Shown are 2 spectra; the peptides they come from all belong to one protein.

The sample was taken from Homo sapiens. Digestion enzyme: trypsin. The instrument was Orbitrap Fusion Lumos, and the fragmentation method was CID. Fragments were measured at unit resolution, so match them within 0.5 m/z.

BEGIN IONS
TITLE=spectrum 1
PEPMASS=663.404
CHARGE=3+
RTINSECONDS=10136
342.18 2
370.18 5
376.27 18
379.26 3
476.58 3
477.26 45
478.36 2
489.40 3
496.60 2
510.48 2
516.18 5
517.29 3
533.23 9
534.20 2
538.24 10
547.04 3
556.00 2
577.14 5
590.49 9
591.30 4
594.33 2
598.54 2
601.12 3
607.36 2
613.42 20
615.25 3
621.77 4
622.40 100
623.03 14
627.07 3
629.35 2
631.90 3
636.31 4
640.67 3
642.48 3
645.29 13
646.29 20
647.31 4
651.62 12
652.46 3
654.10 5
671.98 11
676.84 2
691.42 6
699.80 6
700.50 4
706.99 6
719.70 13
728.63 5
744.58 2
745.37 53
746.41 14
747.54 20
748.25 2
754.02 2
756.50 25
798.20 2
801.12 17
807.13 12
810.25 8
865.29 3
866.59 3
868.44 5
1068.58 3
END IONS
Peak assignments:
370.18,b_4
376.27,y_1
477.26,y_2
516.18,b_5-NH3
533.23,b_5
534.20,b_5 M+1
590.49,y_3
591.30,y_3 M+1
613.42,y_9-H2O 2+
622.40,y_9 2+
646.29,b_6
647.31,b_6 M+1
671.98,y_10 2+
691.42,y_4
728.63,y_11 2+
745.37,b_7
746.41,b_7 M+1
747.54,b_14-H2O 2+
756.50,b_14 2+
801.12,y_12-H2O 2+
807.13,b_15 2+
1068.58,b_10
Sequence: GALQYLVPILTQTLTK[+229.1629], 0.99

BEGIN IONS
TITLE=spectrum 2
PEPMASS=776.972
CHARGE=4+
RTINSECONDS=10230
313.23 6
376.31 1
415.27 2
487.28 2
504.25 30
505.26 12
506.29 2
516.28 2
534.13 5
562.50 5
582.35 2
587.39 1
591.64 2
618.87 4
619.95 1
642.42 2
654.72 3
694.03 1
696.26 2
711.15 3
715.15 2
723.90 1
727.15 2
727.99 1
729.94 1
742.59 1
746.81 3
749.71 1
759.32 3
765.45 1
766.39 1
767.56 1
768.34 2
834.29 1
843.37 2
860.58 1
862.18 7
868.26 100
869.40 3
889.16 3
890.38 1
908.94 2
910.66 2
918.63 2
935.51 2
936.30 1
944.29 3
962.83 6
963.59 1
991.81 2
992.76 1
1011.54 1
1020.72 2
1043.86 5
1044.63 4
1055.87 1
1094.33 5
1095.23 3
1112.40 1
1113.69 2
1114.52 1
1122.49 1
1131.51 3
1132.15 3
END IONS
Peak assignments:
534.13,y_5 2+
562.50,y_6 2+
618.87,y_7 2+
711.15,y_9 2+
889.16,y_13 2+
962.83,y_14 2+
Sequence: SVK[+229.1629]PQILSVFGDIALAIGGEFK[+229.1629]K[+229.1629], 0.99

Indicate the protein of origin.
Importin subunit beta-1 (KPNB1, Q14974).

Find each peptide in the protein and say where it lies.
GALQYLVPILTQTLTK (317-332), SVKPQILSVFGDIALAIGGEFKK (708-730).

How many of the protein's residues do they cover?
The protein has 876 residues and they cover 39 of them (4%).